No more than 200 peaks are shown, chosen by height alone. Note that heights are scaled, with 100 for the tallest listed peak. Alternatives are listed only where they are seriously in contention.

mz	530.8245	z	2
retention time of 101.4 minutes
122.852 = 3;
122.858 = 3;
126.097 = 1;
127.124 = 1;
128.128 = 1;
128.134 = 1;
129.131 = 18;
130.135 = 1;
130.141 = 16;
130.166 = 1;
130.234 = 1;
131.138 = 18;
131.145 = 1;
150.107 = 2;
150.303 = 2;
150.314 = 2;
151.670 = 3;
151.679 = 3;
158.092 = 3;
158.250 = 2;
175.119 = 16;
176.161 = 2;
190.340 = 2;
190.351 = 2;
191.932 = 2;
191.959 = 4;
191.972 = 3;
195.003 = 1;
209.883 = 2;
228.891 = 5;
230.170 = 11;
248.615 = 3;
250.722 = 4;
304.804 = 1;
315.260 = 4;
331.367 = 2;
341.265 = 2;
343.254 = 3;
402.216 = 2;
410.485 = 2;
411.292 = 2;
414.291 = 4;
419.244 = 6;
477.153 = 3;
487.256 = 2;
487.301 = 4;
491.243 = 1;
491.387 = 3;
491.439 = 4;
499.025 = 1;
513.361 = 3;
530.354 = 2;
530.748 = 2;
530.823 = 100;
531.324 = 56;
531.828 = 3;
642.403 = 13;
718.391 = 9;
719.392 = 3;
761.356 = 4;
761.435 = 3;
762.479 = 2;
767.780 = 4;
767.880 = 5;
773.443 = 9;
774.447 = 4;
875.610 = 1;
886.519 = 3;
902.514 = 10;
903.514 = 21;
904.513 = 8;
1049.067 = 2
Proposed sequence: [+229.1629]-IAVEMLR
ID confidence: highly likely
Molecular formula: C44[13C]4H86N11[15N]O12S; Theoretical neutral mass: 1059.6313 Da; Intensity explained: 69%; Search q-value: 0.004; From protein: DNA gyrase subunit A (gyrA, A0AAX0K553); Position in protein: 131-137; Neutral mass: 1059.634 Da; Order not shown by the fragments: none
Fragment ions:
127.124,reporter
128.128,reporter
128.134,reporter
129.131,reporter
130.135,reporter
130.141,reporter
131.138,reporter
131.145,reporter
158.092,y(1)-NH3
175.119,y(1)
230.170,intact tag
315.260,a(1)
343.254,b(1)
402.216,y(3)-NH3
414.291,b(2)
419.244,y(3)
513.361,b(3)
530.823,p++
531.324,p++ isotope
531.828,p++ 2nd isotope
642.403,b(4)
718.391,y(6)
719.392,y(6) isotope
773.443,b(5)
774.447,b(5) isotope
886.519,b(6)

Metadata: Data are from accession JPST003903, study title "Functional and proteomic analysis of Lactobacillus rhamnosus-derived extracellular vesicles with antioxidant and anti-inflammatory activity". Sample: Lacticaseibacillus rhamnosus. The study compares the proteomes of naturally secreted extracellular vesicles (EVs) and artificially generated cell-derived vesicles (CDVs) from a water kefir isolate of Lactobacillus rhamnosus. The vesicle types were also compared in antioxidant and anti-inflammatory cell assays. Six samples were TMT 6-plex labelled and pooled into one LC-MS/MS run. Sample details: strain: BS-Pro-8 (KCTC 15876BP); material: bacterial vesicles (extracellular vesicles and cell-derived vesicles, pooled); method: TMT 6-plex, nano-LC C18, Orbitrap Exploris 480; tmt channels: extracellular vesicles and cell-derived vesicles. The digesting enzyme was trypsin. Tandem mass spectra were obtained by HCD.